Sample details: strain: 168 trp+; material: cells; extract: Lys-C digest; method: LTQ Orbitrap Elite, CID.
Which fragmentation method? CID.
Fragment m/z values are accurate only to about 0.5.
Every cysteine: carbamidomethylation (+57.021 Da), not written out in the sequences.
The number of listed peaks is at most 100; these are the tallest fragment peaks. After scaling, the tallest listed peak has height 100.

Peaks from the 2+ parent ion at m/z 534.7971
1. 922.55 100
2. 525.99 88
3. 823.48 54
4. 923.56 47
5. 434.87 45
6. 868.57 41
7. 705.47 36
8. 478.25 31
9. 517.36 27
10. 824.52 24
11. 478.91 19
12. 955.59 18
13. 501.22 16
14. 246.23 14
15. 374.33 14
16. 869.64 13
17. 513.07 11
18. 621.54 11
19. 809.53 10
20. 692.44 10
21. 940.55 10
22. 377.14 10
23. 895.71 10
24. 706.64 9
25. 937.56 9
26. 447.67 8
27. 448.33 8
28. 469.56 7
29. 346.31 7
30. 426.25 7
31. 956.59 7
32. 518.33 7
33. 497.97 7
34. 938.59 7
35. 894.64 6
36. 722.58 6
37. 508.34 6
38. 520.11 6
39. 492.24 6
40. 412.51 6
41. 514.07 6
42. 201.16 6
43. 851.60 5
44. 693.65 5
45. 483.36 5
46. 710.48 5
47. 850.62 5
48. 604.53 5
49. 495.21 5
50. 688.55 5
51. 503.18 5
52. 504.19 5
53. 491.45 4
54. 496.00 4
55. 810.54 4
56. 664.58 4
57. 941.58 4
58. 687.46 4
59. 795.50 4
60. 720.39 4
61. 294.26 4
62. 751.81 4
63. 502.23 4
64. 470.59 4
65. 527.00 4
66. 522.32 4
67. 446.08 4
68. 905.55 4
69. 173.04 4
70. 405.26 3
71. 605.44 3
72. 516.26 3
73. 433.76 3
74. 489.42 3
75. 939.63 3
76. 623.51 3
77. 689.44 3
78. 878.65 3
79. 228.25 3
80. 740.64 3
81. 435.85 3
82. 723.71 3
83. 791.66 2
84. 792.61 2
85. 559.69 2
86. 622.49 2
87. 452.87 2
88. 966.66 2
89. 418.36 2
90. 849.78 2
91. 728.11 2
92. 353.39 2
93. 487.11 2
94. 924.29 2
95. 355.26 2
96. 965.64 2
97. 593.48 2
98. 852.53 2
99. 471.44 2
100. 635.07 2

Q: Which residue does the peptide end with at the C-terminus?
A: Lysine, K.

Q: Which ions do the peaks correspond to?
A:
b8: 922.55
precursor-H2O^2+: 525.99
b7: 823.48
b8 isotope: 923.56
y7^2+: 434.87
y7: 868.57
y6: 705.47
y8^2+: 478.25
b7 isotope: 824.52
y8: 955.59
y2: 246.23
y7 isotope: 869.64
b5: 621.54
b6: 692.44
y3: 377.14
y6 isotope: 706.64
y8-H2O: 937.56
y4: 448.33
b3-H2O: 346.31
y8 isotope: 956.59
b2: 201.16
y6-H2O: 687.46
b8-NH3: 905.55
y2-H2O: 228.25
b5 isotope: 622.49

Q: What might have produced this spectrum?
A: LSYTRAMVK (confident, 99%)

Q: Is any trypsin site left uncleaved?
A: Cleavage was missed after R5, for a total of 1.

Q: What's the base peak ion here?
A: m/z 922.55, ion b8, the first 8 residues (LSYTRAMV), charge 1+.

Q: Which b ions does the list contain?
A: b2, b5, b6, b7 and b8.